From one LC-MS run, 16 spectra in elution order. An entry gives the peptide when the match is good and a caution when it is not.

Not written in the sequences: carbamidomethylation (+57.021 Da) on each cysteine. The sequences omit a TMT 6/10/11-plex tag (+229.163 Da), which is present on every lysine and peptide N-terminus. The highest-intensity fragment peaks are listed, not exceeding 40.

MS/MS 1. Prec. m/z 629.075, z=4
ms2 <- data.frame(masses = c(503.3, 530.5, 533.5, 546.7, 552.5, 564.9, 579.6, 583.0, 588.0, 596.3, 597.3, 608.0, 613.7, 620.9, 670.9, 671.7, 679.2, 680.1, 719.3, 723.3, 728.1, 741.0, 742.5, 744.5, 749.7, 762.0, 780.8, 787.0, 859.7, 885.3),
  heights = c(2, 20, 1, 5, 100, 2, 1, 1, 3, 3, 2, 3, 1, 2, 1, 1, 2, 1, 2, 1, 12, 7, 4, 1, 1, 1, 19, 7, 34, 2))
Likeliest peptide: EGSP[Oxidation]GADGPP[Oxidation]GRDGAAGVKGDR
Certainty: 35%
Next best: another sequence or form (confidence 65%)
Measured neutral mass: 2512.271 Da
Fragment assignments: y15³⁺ = 552.5, b7 = 859.7, y9²⁺ = 530.5, b21³⁺ = 780.8, b13²⁺ = 728.1, y10²⁺ = 588.0

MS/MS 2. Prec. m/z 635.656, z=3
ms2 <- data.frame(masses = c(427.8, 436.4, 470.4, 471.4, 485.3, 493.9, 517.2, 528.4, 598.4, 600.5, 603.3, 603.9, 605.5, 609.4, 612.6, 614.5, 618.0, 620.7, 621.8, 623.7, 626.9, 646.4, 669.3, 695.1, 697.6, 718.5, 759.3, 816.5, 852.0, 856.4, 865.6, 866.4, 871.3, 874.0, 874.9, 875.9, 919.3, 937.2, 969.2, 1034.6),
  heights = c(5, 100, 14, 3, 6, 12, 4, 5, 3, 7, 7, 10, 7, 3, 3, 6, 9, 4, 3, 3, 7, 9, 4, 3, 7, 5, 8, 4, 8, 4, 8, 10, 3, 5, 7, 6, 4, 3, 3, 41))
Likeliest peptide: GTEEICN[Deamidated]GGMRPVVR
Certainty: 99%
Modifications: deamidation on N7 | Molecular formula: C75[13C]4H134N23[15N]O26S2 | Source protein: Dual E2 ubiquitin-conjugating enzyme/E3 ubiquitin-protein ligase BIRC6 (BIRC6, Q9NR09) | Measured neutral mass: 1903.946 Da | Residues the ladder does not order: G1-E3, I5-C6, G8-R11, P12-V13
Fragment assignments: y8²⁺ = 436.4, b7 = 1034.6, y4 = 470.4, y9²⁺ = 493.9, b14²⁺ = 866.4, b4 = 646.4, b5 or y13²⁺ = 759.3, b11²⁺ = 718.5, b3 = 517.2, b13²⁺ = 816.5, y4+i = 471.4, y12²⁺ = 695.1

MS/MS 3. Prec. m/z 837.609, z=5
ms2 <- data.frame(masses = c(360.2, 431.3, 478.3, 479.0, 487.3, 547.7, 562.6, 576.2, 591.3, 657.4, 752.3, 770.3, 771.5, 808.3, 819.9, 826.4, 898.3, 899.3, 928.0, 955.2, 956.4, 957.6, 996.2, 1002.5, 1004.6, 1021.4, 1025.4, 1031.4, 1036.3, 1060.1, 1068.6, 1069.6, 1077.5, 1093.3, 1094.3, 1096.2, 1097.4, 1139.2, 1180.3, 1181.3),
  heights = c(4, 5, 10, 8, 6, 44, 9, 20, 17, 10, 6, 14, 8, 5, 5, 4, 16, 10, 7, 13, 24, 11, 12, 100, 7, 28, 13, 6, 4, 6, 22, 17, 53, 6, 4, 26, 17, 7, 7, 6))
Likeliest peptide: AGEP[Oxidation]GLQGPAGP[Oxidation]P[Oxidation]GEKGEP[Oxidation]GDDGPSGAEGPP[Oxidation]GPQGLAGQR
Certainty: 25%
Next best: AGEP[Oxidation]GLQGPAGPP[Oxidation]GEKGEP[Oxidation]GDDGP[Oxidation]SGAEGPP[Oxidation]GPQGLAGQR (confidence 5%); another sequence or form (confidence 70%)
Same sequence; the site is what is uncertain.
Measured neutral mass: 4183.009 Da
Fragment assignments (best match): y29³⁺ = 1002.5, y32³⁺ = 1077.5, y11²⁺ = 547.7, y33³⁺ = 1096.2, b18²⁺ = 1068.6, b7 = 898.3, b6 = 770.3, y22²⁺ = 1025.4, b8 = 955.2, y10 or y29-H2O³⁺ = 996.2, b5 = 657.4, b8²⁺ = 478.3, b7+i = 899.3, b6+i = 771.5, b11 = 1180.3, y11 = 1093.3, b6-H2O = 752.3, b11+i = 1181.3, b3 = 487.3, y8-H2O = 808.3, y4 = 431.3, y11+i = 1094.3, y3 = 360.2, y8 = 826.4

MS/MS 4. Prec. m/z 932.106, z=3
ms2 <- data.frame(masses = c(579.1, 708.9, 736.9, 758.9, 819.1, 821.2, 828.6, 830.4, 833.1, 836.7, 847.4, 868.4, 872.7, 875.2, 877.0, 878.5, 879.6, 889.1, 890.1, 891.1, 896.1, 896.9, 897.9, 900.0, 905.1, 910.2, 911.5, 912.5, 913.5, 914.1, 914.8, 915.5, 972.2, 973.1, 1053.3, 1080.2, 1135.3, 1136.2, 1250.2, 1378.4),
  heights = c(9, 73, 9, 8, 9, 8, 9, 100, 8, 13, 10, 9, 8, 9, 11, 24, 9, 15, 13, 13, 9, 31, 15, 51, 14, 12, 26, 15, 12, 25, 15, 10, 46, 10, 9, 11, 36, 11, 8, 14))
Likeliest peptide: RGAPEGTVCGSDGADYPGECQLLR
Certainty: 90%
Modifications: only the fixed ones | Molecular formula: C112[13C]4H185N34[15N]O41S2 | Source protein: Agrin (AGRN, O00468) | Measured neutral mass: 2793.296 Da | Residues the ladder does not order: R1-C9, G10-D12, G13-A14, G18-E19, C20-R24
Fragment assignments: b15²⁺ = 830.4, b12²⁺ = 708.9, y8 = 972.2, y9 = 1135.3, y12 = 1378.4, y9+i = 1136.2, y8+i = 973.1, y15²⁺ = 819.1, b9²⁺ = 579.1, b19²⁺ = 1053.3, y7 = 875.2, b15-H2O²⁺ = 821.2, y10 = 1250.2

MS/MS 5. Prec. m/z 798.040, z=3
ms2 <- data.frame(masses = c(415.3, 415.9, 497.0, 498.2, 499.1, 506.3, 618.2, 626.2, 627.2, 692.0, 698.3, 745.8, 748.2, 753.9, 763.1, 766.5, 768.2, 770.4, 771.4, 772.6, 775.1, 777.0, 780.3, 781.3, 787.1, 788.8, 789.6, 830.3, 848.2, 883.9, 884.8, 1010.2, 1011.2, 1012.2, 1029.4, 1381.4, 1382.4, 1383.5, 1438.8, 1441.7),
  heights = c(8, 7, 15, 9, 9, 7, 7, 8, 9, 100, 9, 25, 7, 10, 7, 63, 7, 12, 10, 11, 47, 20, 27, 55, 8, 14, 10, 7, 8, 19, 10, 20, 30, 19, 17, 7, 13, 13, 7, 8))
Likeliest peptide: FIQQ[Deamidated]TYPSGGEEQAQYCR
Certainty: 35%
Next best: FIQQTYPSGGEEQAQ[Deamidated]YCR (confidence 25%); FIQ[Deamidated]QTYPSGGEEQAQYCR (confidence 5%); FIQQTYPSGGEEQ[Deamidated]AQYCR (confidence 5%); another sequence or form (confidence 30%)
Same sequence; the site is what is uncertain.
Measured neutral mass: 2391.098 Da
Fragment assignments (best match): b14²⁺ = 883.9, b16²⁺ = 1029.4, b9²⁺ = 627.2, b13²⁺ or b5 = 848.2, y4 = 626.2, b11 = 1438.8, b6²⁺ = 506.3, y12 = 1381.4

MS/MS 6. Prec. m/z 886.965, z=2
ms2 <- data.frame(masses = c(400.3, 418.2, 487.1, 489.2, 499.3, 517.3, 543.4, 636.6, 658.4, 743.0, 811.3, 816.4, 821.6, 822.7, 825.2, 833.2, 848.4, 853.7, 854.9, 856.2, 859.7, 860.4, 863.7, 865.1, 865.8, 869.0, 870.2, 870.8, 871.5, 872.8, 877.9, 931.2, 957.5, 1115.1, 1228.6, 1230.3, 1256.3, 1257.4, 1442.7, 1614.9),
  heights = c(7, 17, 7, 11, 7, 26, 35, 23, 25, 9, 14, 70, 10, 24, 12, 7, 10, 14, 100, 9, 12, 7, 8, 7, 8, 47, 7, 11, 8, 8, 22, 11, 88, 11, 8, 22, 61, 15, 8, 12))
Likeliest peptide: TSVPSDSPDDIAALR
Certainty: 99%
Modifications: only the fixed ones | Molecular formula: C72[13C]4H126N19[15N]O28 | Source protein: Leucine--tRNA ligase, cytoplasmic (LARS1, Q9P2J5) | Measured neutral mass: 1771.915 Da | Residues the ladder does not order: P4-D6, S7-D9, I11-R15
Fragment assignments: y9 = 957.5, b6 = 816.4, y12 = 1256.3, y5 = 543.4, b3 = 517.3, y6 = 658.4, parent-H2O²⁺ = 877.9, b10 = 1230.3, b2 = 418.2, y12+i = 1257.4, a3 = 489.2, y14 = 1442.7, b3-H2O = 499.3, b2-H2O = 400.3

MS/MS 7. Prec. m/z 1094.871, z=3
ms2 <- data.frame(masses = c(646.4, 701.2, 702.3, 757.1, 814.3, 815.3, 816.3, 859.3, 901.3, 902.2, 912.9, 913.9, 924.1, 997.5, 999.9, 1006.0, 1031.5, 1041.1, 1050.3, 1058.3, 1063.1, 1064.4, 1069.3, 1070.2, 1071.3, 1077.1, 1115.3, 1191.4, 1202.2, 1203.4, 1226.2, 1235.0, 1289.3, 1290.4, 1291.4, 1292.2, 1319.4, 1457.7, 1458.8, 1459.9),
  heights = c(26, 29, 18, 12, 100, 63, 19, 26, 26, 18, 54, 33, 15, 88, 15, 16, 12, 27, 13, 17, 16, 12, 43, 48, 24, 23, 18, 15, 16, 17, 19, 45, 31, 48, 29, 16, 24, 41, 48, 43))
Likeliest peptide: ASVVDPSTESSPAPQEGSEQPASPASPLSSR with an M+1 precursor
Certainty: 75%
Next best: ASVVDPSTESSPAPQEGSEQ[Deamidated]PASPASPLSSR (confidence 5%); another sequence or form (confidence 20%)
Measured neutral mass: 3281.591 Da (M+1 peak)
Fragment assignments (best match): y8 = 814.3, y20²⁺ = 997.5, y8+i = 815.3, y18²⁺ = 912.9, b23²⁺ = 1235.0, y11 = 1069.3, b13 = 1457.7, b11 = 1289.3, b5 = 701.2, y9 = 901.3, y6 = 646.4, y9+i = 902.2, b9 = 1115.3, b22²⁺ = 1191.4, y21-H2O²⁺ = 1031.5

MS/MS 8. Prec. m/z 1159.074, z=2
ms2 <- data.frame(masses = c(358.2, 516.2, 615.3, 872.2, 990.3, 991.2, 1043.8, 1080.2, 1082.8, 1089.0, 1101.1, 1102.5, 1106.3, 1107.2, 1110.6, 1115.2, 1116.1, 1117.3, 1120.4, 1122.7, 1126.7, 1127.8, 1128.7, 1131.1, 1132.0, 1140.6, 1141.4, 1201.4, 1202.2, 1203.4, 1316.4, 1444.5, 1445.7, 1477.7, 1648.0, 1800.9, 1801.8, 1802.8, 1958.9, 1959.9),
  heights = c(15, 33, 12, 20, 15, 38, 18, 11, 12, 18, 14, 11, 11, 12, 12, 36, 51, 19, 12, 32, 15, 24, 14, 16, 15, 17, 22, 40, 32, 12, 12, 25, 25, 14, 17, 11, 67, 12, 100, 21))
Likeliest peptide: QPSGAGLCDISEGTVVPEDR with an M+1 precursor
Certainty: 90%
Modifications: only the fixed ones | Molecular formula: C93[13C]4H159N26[15N]O36S | Source protein: Syntaxin-binding protein 5 (STXBP5, Q5T5C0) | Measured neutral mass: 2316.133 Da (M+1 peak) | Residues the ladder does not order: P2-C8, I10-E12, G13-V15, P17-R20
Fragment assignments: y19 = 1958.9, y11 = 1201.4, b9 = 1115.2, y4 = 516.2, y11+i = 1202.2, b12+i = 1445.7, b12 = 1444.5, y19+i = 1959.9, y8 = 872.2, b1 = 358.2, y5 = 615.3, y12 = 1316.4, b16 = 1800.9

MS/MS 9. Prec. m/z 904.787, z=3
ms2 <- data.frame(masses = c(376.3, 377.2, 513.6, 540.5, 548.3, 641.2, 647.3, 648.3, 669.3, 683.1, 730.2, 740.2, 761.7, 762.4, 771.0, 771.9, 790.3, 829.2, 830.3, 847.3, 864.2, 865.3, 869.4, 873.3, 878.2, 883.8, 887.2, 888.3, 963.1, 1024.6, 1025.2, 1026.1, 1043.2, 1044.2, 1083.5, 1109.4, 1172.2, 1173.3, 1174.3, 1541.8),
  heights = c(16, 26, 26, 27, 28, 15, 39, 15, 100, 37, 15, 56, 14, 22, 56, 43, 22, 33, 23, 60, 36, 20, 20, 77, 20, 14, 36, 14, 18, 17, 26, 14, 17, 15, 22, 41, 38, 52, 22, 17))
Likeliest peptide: GGSEAVVTLEPCEGADTYVN[Deamidated]GK
Certainty: 80%
Next best: another sequence or form (confidence 20%)
Measured neutral mass: 2711.339 Da
Fragment assignments: y12²⁺ = 771.0, y4 = 647.3, b7 = 829.2, y3 = 548.3, y7²⁺ = 513.6, b18-H2O²⁺ = 1024.6, y1 = 376.3, y4+i = 648.3, b6 = 730.2

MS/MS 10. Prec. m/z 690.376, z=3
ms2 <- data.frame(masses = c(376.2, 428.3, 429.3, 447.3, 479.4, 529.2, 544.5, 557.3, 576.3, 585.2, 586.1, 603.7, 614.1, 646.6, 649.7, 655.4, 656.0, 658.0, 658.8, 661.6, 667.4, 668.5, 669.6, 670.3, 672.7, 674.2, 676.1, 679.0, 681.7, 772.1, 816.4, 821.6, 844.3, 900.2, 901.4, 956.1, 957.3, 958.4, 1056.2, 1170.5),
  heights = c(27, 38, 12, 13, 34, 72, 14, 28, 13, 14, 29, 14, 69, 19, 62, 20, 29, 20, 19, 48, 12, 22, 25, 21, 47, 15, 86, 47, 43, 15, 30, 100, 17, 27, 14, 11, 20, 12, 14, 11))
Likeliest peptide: IEDEQLVLGASQEPVGR
Certainty: 90%
Modifications: only the fixed ones | Molecular formula: C86[13C]4H150N23[15N]O31 | Source protein: Twinfilin-2 (TWF2, Q6IBS0) | Measured neutral mass: 2068.106 Da | Residues the ladder does not order: I1-Q5, V7-L8, S11-Q12, P14-R17
Fragment assignments: b13²⁺ = 821.6, b9²⁺ = 614.1, b10²⁺ = 649.7, y4 = 428.3, b6²⁺ = 479.4, a5 = 816.4, y5 = 557.3, y9 = 900.2, b6 = 957.3, b5 = 844.3, y7 = 772.1, y9+i = 901.4, b8²⁺ = 585.2, b8-H2O²⁺ = 576.3, y4+i = 429.3, b6+i = 958.4

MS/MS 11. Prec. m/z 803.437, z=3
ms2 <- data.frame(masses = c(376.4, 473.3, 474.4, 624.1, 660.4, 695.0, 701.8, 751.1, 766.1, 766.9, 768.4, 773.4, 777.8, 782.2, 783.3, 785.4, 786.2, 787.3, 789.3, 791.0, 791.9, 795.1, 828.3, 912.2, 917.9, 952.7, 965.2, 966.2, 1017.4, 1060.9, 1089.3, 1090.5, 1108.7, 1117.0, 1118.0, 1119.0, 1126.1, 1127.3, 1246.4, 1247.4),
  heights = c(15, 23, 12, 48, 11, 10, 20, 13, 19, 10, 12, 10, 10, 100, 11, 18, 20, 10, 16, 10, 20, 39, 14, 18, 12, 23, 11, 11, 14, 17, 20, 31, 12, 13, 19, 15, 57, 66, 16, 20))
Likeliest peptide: no peptide assigned
Measured neutral mass: 2407.289 Da

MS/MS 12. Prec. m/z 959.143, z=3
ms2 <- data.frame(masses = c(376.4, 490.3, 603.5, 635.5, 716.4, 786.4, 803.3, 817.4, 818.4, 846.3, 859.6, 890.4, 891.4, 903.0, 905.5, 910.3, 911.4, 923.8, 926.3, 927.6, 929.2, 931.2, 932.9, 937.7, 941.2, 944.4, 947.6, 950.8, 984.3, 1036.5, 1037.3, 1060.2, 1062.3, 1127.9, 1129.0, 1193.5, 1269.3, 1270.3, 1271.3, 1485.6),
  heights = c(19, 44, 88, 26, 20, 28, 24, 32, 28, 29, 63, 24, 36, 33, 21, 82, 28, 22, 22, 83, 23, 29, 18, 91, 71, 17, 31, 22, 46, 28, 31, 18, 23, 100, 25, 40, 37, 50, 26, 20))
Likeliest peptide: EGSGGSTSDYVSQSYSYSSILNK with an M+1 precursor
Certainty: 90%
Modifications: only the fixed ones | Molecular formula: C118[13C]8H194N28[15N]2O46 | Source protein: Ubiquitin carboxyl-terminal hydrolase 47 (USP47, Q96K76) | Measured neutral mass: 2874.407 Da (M+1 peak) | Residues the ladder does not order: E1-V11, S12-Y17
Fragment assignments: y3 = 603.5, y2 = 490.3, b21²⁺ = 1193.5, b11 = 1269.3, b14²⁺ or y5-NH3 = 786.4, b18²⁺ or y7-NH3 = 1036.5, b11²⁺ = 635.5, y6 = 890.4, y5 or y12²⁺ = 803.3, y4 = 716.4, y1 = 376.4

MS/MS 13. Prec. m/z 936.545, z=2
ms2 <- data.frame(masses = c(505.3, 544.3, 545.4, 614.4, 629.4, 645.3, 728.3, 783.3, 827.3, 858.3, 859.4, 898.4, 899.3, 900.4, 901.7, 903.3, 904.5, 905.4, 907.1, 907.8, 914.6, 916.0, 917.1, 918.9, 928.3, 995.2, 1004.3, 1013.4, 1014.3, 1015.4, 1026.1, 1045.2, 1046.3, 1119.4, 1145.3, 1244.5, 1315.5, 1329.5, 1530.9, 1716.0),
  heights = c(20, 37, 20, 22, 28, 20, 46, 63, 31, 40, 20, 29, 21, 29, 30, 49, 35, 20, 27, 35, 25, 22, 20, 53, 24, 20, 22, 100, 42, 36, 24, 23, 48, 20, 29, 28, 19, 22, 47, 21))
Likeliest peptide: no confident match
Measured neutral mass: 1871.075 Da

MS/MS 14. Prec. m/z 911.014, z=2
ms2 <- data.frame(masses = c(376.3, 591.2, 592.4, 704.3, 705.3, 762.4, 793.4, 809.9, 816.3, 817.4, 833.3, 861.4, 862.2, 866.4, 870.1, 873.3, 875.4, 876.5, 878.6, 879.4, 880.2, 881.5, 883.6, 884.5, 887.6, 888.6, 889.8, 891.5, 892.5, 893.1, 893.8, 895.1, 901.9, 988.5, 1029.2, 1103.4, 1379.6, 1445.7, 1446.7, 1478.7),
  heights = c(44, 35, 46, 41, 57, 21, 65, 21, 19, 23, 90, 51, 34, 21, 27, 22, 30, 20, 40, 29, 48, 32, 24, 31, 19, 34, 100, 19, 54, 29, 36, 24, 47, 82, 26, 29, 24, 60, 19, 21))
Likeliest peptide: IVFEDGNINVN[Deamidated]K
Certainty: 90%
Next best: IVFEDGNIN[Deamidated]VNK (confidence 5%)
Same sequence; the site is what is uncertain.
Modifications: deamidation on N11 | Molecular formula: C76[13C]8H135N17[15N]2O25 | Source protein: Dihydropyrimidinase-related protein 1 (CRMP1, Q14194) | Measured neutral mass: 1820.013 Da | Residues the ladder does not order: F3-E4, G6-N7, N9-N11
Fragment assignments (best match): b5 = 833.3, y7 = 988.5, b11 = 1445.7, parent-H2O²⁺ = 901.9, y1 = 376.3, y4 = 704.3, y8 = 1103.4, y10 = 1379.6, y5 = 817.4, y11 = 1478.7, b11+i = 1446.7

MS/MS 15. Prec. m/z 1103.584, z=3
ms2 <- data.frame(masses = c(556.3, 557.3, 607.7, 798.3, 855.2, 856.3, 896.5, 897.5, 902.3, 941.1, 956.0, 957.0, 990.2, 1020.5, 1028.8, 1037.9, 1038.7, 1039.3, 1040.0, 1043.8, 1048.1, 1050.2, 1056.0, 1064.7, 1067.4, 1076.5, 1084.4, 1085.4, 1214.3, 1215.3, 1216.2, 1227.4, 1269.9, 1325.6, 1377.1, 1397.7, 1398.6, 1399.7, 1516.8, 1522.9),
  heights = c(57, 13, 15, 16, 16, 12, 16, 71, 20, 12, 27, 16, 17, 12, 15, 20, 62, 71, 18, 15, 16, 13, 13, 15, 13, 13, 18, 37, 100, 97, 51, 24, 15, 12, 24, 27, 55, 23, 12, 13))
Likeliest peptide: NLVPTTPGESTAPAQVSTLPQSPAALSSSNR with an M+1 precursor
Certainty: 25%
Next best: N[Deamidated]LVPTTPGESTAPAQVSTLPQSPAALSSSNR (confidence 25%); another sequence or form (confidence 50%)
Measured neutral mass: 3307.730 Da (M+1 peak)
Fragment assignments (best match): y12 = 1214.3, y12+i = 1215.3, b16²⁺ = 897.5, b19-H2O²⁺ = 1038.7, b3 = 556.3, y22²⁺ = 1085.4, y19²⁺ = 956.0, b12 = 1397.7, y28²⁺ = 1377.1, y25²⁺ = 1227.4, y9 = 902.3, b6 = 855.2, y12²⁺ = 607.7, y22-H2O²⁺ = 1076.5, b3+i = 557.3

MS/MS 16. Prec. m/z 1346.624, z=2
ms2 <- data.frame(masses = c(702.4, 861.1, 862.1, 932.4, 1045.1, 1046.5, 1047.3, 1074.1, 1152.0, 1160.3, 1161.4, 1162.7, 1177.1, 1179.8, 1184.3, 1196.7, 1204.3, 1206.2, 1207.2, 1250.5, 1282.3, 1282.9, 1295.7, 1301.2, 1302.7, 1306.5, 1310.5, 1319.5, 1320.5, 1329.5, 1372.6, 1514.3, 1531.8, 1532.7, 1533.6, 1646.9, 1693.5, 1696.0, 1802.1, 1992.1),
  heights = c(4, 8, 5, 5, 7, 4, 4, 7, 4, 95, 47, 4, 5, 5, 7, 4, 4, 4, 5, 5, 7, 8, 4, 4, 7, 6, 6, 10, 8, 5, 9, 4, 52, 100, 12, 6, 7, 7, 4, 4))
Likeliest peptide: DINECALDPDICANGICENLR with an M+1 precursor
Certainty: 90%
Modifications: only the fixed ones | Molecular formula: C106[13C]4H180N31[15N]O40S3 | Source protein: Fibrillin-2 (FBN2, P35556) | Measured neutral mass: 2691.233 Da (M+1 peak) | Residues the ladder does not order: D1-A6, L7-D8, P9-D10, I11-C12, A13-R21
Fragment assignments: b8 = 1160.3, y13 = 1531.8, b8+i = 1161.4, y11 = 1319.5, b10 = 1372.6, y11+i = 1320.5, y11-NH3 = 1302.7, b6 = 932.4, y9 = 1046.5

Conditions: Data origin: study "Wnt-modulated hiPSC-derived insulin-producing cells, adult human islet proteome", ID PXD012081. Source species: Homo sapiens. Sample details: run type: fraction series; material: hiPSC-derived pancreatic endocrine cells and adult pancreatic islets (mixed in TMT pool); extract: basic pH reversed-phase peptide fraction. Proteins were proteolysed with trypsin. Instrument: Orbitrap Fusion, CID. Fragments were measured at unit resolution, so match them within 0.5 m/z.